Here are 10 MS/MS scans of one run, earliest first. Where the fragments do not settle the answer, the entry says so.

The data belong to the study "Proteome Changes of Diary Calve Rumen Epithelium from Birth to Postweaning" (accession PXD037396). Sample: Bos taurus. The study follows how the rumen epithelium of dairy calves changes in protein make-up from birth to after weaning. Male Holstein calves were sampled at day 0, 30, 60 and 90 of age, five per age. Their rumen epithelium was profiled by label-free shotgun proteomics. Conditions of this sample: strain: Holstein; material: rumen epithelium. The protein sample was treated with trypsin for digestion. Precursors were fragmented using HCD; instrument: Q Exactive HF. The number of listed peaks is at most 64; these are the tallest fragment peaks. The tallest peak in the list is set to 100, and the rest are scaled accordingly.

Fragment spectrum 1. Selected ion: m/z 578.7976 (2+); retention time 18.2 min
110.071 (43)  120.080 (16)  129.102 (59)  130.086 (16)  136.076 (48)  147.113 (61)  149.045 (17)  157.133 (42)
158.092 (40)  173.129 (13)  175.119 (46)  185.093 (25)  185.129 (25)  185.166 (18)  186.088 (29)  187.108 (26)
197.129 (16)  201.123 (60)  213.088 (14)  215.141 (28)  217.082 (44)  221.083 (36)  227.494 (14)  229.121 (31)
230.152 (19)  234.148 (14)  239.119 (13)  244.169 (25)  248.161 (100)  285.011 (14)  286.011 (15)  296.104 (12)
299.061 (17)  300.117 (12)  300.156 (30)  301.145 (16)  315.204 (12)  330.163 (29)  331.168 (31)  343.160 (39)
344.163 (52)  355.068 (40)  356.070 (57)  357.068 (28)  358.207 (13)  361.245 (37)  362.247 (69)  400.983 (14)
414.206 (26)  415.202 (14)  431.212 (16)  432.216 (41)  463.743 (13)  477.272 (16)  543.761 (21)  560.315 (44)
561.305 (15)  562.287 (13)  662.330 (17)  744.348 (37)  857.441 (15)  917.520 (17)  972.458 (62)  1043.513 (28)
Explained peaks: 147.113 y1; 244.169 y2; 358.207 y4; 744.348 y7; 857.441 y8; 972.458 y9; 1043.513 y10; 185.129 b2; 300.156 b3; 129.102 y1-H2O; 130.086 y1-NH3; 157.133 a2
Candidate peptides:
1. LADLEQEGGPK (0.99)
Precursor mass error: +3.0 ppm

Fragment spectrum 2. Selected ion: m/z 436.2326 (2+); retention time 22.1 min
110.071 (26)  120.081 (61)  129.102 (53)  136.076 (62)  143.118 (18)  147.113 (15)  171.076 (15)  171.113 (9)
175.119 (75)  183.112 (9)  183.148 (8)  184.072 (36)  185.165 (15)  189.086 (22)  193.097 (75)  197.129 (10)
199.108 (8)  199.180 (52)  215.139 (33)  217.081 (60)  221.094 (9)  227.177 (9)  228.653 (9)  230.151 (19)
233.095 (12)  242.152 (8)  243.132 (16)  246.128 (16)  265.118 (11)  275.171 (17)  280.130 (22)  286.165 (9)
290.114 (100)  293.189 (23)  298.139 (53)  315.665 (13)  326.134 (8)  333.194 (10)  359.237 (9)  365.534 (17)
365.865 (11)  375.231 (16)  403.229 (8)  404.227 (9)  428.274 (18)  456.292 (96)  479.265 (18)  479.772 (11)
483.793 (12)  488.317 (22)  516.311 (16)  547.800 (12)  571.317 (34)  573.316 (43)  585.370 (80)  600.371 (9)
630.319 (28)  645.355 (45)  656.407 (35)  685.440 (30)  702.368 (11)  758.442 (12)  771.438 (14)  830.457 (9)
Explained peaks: 175.119 y1; 333.194 y3; 404.227 y4; 630.319 y6; 315.665 y6^2+; 242.152 b2
Candidate peptides:
1. QIPEASAR (0.90)
Precursor mass error: -6.1 ppm

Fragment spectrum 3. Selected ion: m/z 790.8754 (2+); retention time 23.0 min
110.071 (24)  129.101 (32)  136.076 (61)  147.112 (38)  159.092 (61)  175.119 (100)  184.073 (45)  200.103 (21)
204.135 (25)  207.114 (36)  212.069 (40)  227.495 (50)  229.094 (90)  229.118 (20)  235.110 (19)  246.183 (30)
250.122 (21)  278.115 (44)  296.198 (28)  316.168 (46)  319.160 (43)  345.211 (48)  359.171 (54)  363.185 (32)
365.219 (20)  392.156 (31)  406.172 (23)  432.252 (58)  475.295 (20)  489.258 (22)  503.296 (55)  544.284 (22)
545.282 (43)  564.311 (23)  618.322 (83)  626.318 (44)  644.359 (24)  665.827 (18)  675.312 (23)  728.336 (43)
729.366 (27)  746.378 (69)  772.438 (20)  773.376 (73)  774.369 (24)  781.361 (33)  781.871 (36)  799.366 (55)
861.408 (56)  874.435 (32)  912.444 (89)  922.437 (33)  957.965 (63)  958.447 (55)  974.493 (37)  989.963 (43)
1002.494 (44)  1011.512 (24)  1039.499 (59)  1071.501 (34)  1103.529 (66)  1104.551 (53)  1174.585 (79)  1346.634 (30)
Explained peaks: 175.119 y1; 728.336 y6; 799.366 y7; 912.444 y8; 1011.512 y9; 1174.585 y10; 1346.634 y12; 235.110 b2; 781.361 y7-H2O; 922.437 b9-H2O; 207.114 a2; 781.871 p-H2O^2+; 110.071 Imm-H; 136.076 Imm-Y
Candidate peptides:
1. YAGDYVLASHEAER (0.95)
Precursor mass error: +6.0 ppm
Further peaks fit a co-eluting peptide: NNYATM(+15.99)RPDSTEIDQDTINR/3 at m/z 790.69, with 229.094 b2; 392.156 b3; 503.296 y4; 618.322 y5; 746.378 y6; 861.408 y7; 974.493 y8; 1103.529 y9

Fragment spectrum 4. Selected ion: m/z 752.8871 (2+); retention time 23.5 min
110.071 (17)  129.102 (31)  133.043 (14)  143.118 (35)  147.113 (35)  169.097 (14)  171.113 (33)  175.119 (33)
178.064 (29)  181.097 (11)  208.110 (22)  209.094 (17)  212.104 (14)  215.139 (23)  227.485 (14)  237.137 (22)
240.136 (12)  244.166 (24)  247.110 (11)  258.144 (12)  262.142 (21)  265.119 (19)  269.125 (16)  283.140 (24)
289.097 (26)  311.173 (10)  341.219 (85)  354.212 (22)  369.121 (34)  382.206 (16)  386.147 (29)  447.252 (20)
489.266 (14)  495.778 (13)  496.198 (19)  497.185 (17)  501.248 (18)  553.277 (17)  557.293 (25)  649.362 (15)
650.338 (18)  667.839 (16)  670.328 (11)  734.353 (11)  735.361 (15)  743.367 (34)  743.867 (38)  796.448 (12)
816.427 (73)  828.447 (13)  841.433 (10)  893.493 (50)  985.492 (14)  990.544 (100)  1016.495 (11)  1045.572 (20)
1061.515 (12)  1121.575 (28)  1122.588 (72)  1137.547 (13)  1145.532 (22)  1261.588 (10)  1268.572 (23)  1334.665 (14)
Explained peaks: 147.113 y1; 262.142 y2; 489.266 y4; 816.427 y7; 1045.572 y9; 1334.665 y12; 667.839 y12^2+; 171.113 b2; 258.144 b3; 1016.495 b10; 129.102 y1-H2O; 240.136 b3-H2O; 143.118 a2
Candidate peptides:
1. GLSSDTKPMVNLDK (0.99)
Precursor mass error: -0.4 ppm

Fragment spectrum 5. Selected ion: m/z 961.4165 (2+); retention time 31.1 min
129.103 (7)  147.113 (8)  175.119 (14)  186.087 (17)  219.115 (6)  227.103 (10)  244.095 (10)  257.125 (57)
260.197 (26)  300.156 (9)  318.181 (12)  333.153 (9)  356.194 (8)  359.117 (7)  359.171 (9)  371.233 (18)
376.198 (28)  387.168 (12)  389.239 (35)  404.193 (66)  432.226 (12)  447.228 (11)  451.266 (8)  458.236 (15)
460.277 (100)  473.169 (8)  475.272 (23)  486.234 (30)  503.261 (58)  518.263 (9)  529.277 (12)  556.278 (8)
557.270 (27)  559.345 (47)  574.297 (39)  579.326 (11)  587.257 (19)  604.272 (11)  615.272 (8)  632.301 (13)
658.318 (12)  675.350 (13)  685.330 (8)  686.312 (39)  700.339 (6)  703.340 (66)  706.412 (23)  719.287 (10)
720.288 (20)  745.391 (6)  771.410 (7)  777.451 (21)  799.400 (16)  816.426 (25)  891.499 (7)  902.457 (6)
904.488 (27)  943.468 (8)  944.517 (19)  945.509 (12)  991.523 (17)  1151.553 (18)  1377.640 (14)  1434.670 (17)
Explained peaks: 175.119 y1; 451.266 y3; 579.326 y4; 904.488 y7; 991.523 y8; 1151.553 y9; 1377.640 y11; 1434.670 y12; 244.095 b2; 359.117 b3
Candidate peptides:
1. DQDEGPEC(+57.02)SPEVQYIR (0.90)
Precursor mass error: +1.3 ppm

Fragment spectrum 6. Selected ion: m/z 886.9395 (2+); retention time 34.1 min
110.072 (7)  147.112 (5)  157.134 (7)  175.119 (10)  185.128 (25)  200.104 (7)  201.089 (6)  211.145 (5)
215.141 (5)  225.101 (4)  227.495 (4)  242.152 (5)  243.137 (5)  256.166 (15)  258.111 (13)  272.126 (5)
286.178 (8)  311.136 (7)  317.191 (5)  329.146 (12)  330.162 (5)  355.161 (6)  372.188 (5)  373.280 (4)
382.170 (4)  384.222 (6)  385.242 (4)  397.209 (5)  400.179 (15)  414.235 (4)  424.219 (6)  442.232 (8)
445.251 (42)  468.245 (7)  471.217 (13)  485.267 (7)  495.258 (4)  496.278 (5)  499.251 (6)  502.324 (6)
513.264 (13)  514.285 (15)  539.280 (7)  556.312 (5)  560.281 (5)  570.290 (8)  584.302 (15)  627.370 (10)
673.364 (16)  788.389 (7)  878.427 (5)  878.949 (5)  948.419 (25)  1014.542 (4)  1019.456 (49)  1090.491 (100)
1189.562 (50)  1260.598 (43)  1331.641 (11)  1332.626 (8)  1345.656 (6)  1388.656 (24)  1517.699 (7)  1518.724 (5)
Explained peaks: 175.119 y1; 317.191 y3; 445.251 y5; 560.281 y6; 673.364 y7; 788.389 y8; 948.419 y9; 1019.456 y10; 1090.491 y11; 1189.562 y12; 1260.598 y13; 1331.641 y14; 1388.656 y15; 1517.699 y16; 185.128 b2; 256.166 b3; 442.232 b5; 513.264 b6; 584.302 b7; 424.219 b5-H2O; 495.258 b6-H2O; 157.134 a2; 414.235 a5; 485.267 a6; 556.312 a7; 878.427 p-NH3^2+; 200.104 int GAA; 201.089 int AE; 258.111 int AEG; 272.126 int AAE; 329.146 int AAEG
Candidate peptides:
1. LAAEGAAVAAC(+57.02)DLDGAAAR (0.99)
Precursor mass error: +6.8 ppm

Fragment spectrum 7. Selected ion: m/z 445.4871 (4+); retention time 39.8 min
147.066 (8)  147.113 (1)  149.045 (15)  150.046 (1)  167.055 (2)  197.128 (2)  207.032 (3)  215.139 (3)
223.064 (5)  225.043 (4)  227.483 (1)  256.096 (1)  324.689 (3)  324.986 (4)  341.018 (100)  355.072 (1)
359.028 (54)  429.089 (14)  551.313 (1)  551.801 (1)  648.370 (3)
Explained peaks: 147.113 y1; 256.096 b3-H2O
Candidate peptides:
1. DSALLLSAC(+57.02)SHLLHNK (0.60)

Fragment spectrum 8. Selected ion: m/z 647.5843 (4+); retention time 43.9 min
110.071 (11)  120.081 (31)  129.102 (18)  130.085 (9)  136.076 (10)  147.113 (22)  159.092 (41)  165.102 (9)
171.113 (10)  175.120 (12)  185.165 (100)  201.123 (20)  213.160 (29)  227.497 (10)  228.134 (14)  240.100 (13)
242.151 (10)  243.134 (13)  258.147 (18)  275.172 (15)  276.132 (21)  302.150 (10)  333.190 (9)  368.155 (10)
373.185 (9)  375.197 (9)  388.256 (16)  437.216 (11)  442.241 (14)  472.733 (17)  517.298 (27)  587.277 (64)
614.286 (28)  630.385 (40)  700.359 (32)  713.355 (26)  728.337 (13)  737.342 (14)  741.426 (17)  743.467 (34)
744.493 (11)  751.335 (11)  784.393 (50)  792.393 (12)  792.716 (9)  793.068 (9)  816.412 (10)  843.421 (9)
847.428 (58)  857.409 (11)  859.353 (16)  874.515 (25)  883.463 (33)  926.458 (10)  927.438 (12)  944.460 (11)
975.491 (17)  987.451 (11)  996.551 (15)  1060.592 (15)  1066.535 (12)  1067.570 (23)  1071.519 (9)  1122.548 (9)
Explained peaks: 147.113 y1; 275.172 y2; 388.256 y3; 517.298 y4; 630.385 y5; 743.467 y6; 874.515 y7; 1060.592 y8; 792.393 y19^3+; 213.160 b2; 1071.519 b9; 857.409 b14^2+; 129.102 y1-H2O; 130.085 y1-NH3; 258.147 y2-NH3; 185.165 a2; 159.092 Imm-W
Candidate peptides:
1. VIETNRENDKQEAWMLIELQK (0.99)
Precursor mass error: -1.2 ppm
Further peaks fit a co-eluting peptide: QQQFNVQALVAVGDHASK/3 at m/z 647.34, with 442.241 y4; 614.286 y6; 713.355 y7; 784.393 y8; 883.463 y9; 944.460 b8; 996.551 y10

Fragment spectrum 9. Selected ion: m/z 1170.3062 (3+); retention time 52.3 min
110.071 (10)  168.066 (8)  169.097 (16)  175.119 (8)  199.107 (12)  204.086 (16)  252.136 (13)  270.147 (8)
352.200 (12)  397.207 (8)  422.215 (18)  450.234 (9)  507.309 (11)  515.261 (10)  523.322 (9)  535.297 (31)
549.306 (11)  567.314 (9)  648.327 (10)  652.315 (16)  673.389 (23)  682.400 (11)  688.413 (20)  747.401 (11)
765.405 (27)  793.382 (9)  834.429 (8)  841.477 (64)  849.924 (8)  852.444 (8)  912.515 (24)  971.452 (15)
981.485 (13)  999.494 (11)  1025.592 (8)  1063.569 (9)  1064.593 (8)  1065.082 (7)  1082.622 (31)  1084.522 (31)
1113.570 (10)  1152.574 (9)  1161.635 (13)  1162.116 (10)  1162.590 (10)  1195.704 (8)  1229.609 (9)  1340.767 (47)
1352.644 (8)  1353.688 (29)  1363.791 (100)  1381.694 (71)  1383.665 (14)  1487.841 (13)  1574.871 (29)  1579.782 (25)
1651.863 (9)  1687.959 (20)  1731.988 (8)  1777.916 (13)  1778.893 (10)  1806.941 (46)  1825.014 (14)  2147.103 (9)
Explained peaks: 673.389 y7; 841.477 y9; 912.515 y10; 1025.592 y11; 1082.622 y12; 1195.704 y13; 1363.791 y15; 682.400 y15^2+; 1731.988 y19; 1064.593 y23^2+; 971.452 b9; 1084.522 b10; 1381.694 b13; 1579.782 b15; 1777.916 b17; 169.097 b2-H2O; 1113.570 b22-NH3^2+; 199.107 int PT; 252.136 int TPA-H2O; 270.147 int TPA; 397.207 int PTPT; 523.322 int PALGLA; 567.314 int PTPATV
Candidate peptides:
1. VSDRPASEELPSIPTPTPATVPALGLAPAPASVATK (0.90)
Precursor mass error: +4.1 ppm

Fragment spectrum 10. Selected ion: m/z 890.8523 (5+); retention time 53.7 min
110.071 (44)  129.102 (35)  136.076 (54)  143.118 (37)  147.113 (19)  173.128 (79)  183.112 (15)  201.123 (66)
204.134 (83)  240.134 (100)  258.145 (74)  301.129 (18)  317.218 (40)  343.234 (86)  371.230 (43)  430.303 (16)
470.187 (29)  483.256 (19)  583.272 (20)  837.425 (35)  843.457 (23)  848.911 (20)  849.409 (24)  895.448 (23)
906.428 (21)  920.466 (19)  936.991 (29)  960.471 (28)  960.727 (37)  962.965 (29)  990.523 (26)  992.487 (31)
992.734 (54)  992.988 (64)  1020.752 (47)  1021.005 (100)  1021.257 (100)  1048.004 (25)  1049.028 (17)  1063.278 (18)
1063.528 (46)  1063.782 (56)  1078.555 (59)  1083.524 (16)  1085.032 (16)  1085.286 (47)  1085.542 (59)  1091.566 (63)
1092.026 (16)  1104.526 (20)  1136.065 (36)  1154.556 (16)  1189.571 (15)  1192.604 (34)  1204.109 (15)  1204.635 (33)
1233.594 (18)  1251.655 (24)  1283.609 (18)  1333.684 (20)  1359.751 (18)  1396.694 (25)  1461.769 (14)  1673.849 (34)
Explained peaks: 147.113 y1; 204.134 y2; 317.218 y3; 430.303 y4; 843.457 y7; 990.523 y8; 1461.769 y12; 1673.849 y14; 837.425 y14^2+; 936.991 y16^2+; 1078.555 y19^2+; 1136.065 y20^2+; 1192.604 y21^2+; 895.448 y23^3+; 201.123 b2; 258.145 b3; 371.230 b4; 129.102 y1-H2O; 183.112 b2-H2O; 240.134 b3-H2O; 173.128 a2; 343.234 a4; 301.129 int YH; 470.187 int PDQE; 483.256 int PADAK; 583.272 int PDQEI; 110.071 Imm-H; 136.076 Imm-Y
Candidate peptides:
1. LSGILEC(+57.02)GRPQEVLVDYHIDPADAKPDQEITFSYYLIGK (0.90)
Precursor mass error: +1.1 ppm